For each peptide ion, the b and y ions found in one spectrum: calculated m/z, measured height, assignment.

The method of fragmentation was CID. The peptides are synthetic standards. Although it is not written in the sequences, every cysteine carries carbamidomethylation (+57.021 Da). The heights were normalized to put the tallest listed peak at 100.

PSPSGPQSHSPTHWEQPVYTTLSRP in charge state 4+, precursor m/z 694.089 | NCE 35
837.446 = 100 "y7", 870.890 = 97 "b16++", 886.761 = 88 "b24+++"
580.929 = 80 "b16+++", 581.317 = 80 "y10++", 857.931 = 60 "y14++"
613.280 = 49 "b17+++", 674.383 = 49 "y6", 573.336 = 35 "y5"
649.300 = 29 "b13++", 472.288 = 27 "y4", 1033.568 = 25 "y9"
806.861 = 22 "b15++", 807.407 = 22 "y13++", 359.204 = 21 "y3"
517.287 = 18 "y9++", 802.393 = 12 "y21+++", 538.243 = 11 "b15+++"
538.607 = 11 "y13+++", 906.457 = 10 "y15++", 700.657 = 9 "b19+++"
572.290 = 9 "y14+++", 604.641 = 9 "y15+++", 651.310 = 8 "b7"
936.515 = 7 "y8", 679.338 = 7 "y17+++", 831.403 = 7 "y22+++"
949.973 = 7 "y16++", 834.728 = 6 "b23+++", 738.878 = 6 "y12++"
875.401 = 6 "b9", 481.720 = 6 "b10++", 419.227 = 5 "y7++"
783.385 = 5 "y20+++", 805.717 = 5 "b22+++", 1161.626 = 5 "y10"
1151.530 = 4 "b21++", 919.416 = 4 "b17++", 495.229 = 4 "b14+++"
272.172 = 4 "y2", 426.198 = 3 "b5", 438.204 = 3 "b9++"
530.246 = 3 "b11++", 523.251 = 2 "b6", 337.695 = 2 "y6++"
1160.533 = 2 "b12", 369.177 = 2 "b4", 1018.503 = 2 "y17++"
433.202 = 2 "b13+++", 1290.669 = 2 "y11", 962.433 = 2 "b10"
468.761 = 1 "y8++", 282.145 = 1 "b3", 708.348 = 1 "y18+++"
287.171 = 1 "y5++", 1174.575 = 1 "y20++", 1062.019 = 1 "y18++"
1208.072 = 1 "b22++", 1251.588 = 1 "b23++", 1297.592 = 1 "b13"
1613.807 = 1 "y13"

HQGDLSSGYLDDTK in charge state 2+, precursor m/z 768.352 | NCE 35
1270.580 = 100 "y12", 1288.544 = 59 "b12", 1098.531 = 36 "y10"
985.447 = 32 "y9", 699.823 = 26 "y13++", 248.160 = 23 "y2"
898.415 = 21 "y8", 438.173 = 20 "b4", 1173.517 = 18 "b11"
266.125 = 17 "b2", 811.383 = 15 "y7", 1058.490 = 14 "b10"
1398.638 = 13 "y13", 945.406 = 13 "b9", 591.298 = 12 "y5"
551.257 = 10 "b5", 363.164 = 8 "b7++", 363.187 = 8 "y3"
478.214 = 8 "y4", 1389.592 = 8 "b13", 638.289 = 7 "b6"
1213.558 = 7 "y11", 725.321 = 5 "b7", 782.343 = 4 "b8"
754.362 = 4 "y6", 695.299 = 3 "b13++", 323.146 = 1 "b3"
635.794 = 1 "y12++", 529.749 = 1 "b10++", 587.262 = 1 "b11++"
449.711 = 1 "y8++", 473.207 = 1 "b9++"

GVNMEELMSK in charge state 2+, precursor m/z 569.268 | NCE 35
491.223 = 100 "y8++", 981.438 = 65 "y8", 736.355 = 59 "y6"
365.185 = 33 "y3", 904.390 = 33 "b8", 867.395 = 28 "y7"
607.312 = 27 "y5", 773.350 = 27 "b7", 234.145 = 24 "y2"
478.269 = 15 "y4", 271.140 = 15 "b3", 540.757 = 14 "y9++"
531.223 = 14 "b5", 402.181 = 14 "b4", 991.422 = 14 "b9"
660.266 = 8 "b6", 304.160 = 7 "y5++", 434.201 = 7 "y7++"
368.681 = 3 "y6++"

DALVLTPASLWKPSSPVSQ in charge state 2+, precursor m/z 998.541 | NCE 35
1383.727 = 100 "y13", 701.346 = 99 "y7", 981.562 = 97 "b10"
829.441 = 73 "y8", 941.028 = 71 "y18++", 1167.641 = 62 "b11"
613.356 = 56 "b6", 1295.736 = 53 "b12", 905.509 = 31 "y17++"
1015.521 = 30 "y9", 1484.774 = 29 "y14", 868.477 = 27 "b9"
430.230 = 26 "y4", 1566.853 = 22 "b15", 832.456 = 20 "b16++"
692.367 = 20 "y13++", 1286.674 = 19 "y12", 1762.974 = 18 "b17"
1597.858 = 17 "y15", 781.445 = 12 "b8", 881.991 = 11 "b17++"
512.308 = 10 "b5", 1128.605 = 9 "y10", 740.414 = 8 "b14++"
1479.821 = 6 "b14", 604.294 = 5 "y6", 1215.637 = 3 "y11"
1392.789 = 3 "b13", 1810.011 = 3 "y17", 710.408 = 2 "b7"

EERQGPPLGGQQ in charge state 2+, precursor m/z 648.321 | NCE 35
696.367 = 100 "y7", 600.274 = 68 "b5", 907.463 = 60 "b8"
389.178 = 59 "y4", 519.278 = 53 "y10++", 753.389 = 51 "y8"
575.286 = 40 "b11++", 697.326 = 34 "b6", 543.252 = 34 "b4"
1149.565 = 26 "b11", 881.448 = 20 "y9", 964.485 = 18 "b9"
599.315 = 18 "y6", 415.194 = 15 "b3", 502.262 = 12 "y5"
332.156 = 12 "y3", 1037.549 = 9 "y10", 1021.506 = 9 "b10"
275.135 = 7 "y2", 511.257 = 6 "b10++", 794.379 = 4 "b7"
259.092 = 4 "b2", 454.235 = 1 "b8++", 482.746 = 1 "b9++"

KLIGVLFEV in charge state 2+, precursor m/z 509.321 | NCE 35
900.555 = 100 "b8", 450.781 = 96 "b8++", 771.513 = 64 "b7"
247.129 = 58 "y2", 355.270 = 56 "b3", 624.444 = 43 "b6"
394.197 = 41 "y3", 663.371 = 33 "y6", 776.455 = 17 "y7"
242.186 = 14 "b2", 386.260 = 6 "b7++", 412.292 = 4 "b4"
606.350 = 4 "y5", 889.539 = 1 "y8", 256.184 = 1 "b5++"